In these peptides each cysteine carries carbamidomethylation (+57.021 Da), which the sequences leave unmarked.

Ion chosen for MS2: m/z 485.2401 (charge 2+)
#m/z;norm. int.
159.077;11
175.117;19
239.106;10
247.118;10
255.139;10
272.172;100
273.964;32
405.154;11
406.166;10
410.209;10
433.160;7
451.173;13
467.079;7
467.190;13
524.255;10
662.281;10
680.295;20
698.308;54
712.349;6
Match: GTVSTHDPR
Probability: 99%
PTMs: none; Chemical formula: C39H64N14O15; Calculated monoisotopic mass: 968.4676 Da; Mass error: -2.0 ppm; Bonds covered: 5 of 8; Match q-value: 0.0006; Precursor neutral mass: 968.466 Da; Order not fixed by the main ion series: G1-T2, S4-T5, H6-D7
Fragment annotation: 159.077 b2, 175.117 y1, 272.172 y2, 524.255 y4, 680.295 b7-H2O, 698.308 b7, 712.349 y6

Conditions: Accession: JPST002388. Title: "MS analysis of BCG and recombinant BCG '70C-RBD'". Cleavage enzyme: trypsin. Mass spectrometer used: TripleTOF 5600.